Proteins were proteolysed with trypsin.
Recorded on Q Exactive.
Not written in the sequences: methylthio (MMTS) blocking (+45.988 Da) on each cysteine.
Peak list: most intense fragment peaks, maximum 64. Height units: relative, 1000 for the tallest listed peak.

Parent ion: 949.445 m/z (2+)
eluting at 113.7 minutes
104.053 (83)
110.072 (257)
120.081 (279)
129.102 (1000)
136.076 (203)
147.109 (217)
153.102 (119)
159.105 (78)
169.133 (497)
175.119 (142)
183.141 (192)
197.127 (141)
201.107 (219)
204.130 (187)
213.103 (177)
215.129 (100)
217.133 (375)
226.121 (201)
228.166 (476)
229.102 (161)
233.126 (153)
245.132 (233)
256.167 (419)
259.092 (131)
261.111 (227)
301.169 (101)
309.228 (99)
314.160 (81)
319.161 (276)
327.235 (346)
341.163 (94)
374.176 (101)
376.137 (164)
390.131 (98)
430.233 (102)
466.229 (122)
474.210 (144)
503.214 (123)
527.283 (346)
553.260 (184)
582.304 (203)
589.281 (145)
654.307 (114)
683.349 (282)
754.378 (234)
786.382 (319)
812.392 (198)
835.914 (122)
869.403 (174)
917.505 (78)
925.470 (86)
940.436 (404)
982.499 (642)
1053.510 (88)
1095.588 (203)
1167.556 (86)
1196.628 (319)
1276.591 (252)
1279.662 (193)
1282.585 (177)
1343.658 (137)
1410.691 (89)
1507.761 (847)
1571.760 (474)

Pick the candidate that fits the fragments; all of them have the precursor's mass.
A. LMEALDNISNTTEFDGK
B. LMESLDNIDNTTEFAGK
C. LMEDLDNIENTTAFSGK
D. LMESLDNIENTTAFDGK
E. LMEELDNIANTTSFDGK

The answer is E.

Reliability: very high, 99%
Peak annotations:
- M immonium, 104.05
- F immonium, 120.08
- y_1-H2O+, 129.10
- a_2+, 217.13
- b_2+, 245.13
- y_3+, 319.16
- b_3+, 374.18
- y_4+, 466.23
- b_4+, 503.21
- y_5+, 553.26
- y_6+, 654.31
- y_8+, 869.40
- y_9+, 940.44
- y_10+, 1053.51
- y_11+, 1167.56
- y_12+, 1282.59